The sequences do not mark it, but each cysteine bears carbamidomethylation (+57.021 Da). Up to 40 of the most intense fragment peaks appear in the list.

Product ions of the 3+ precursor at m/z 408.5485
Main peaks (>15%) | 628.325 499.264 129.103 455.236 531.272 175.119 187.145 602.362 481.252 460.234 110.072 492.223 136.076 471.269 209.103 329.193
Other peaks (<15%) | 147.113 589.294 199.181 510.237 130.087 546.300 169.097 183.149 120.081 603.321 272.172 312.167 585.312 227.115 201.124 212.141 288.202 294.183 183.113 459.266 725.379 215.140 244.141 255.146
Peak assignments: [(169.097, "int(PA)"), (175.119, "y(1)"), (227.115, "b(2)-NH3"), (244.141, "b(2)"), (255.146, "y(2)-NH3"), (272.172, "y(2)"), (312.167, "y(3)-NH3"), (329.193, "y(3)"), (460.234, "y(4)"), (471.269, "a(5)"), (481.252, "b(5)-H2O"), (499.264, "b(5)"), (531.272, "y(5)"), (628.325, "y(6)"), (725.379, "y(7)")]
ID: SRGPTPPAMGPR
Assignment confidence: near certain, 99%
Calculated monoisotopic mass: 1222.6241 Da
Precursor mass error: -0.3 ppm
Share of listed intensity explained: 49%
Bonds covered: 8 of 11
From protein: MAP7 domain-containing protein 1 (MAP7D1, Q3KQU3)
Location: 93-104
Precursor neutral mass: 1222.624 Da
Order not shown by the fragments: S1-R2, G3-T5

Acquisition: The sample material stems from Homo sapiens. The proteins had been digested by trypsin. Ions fragmented via HCD.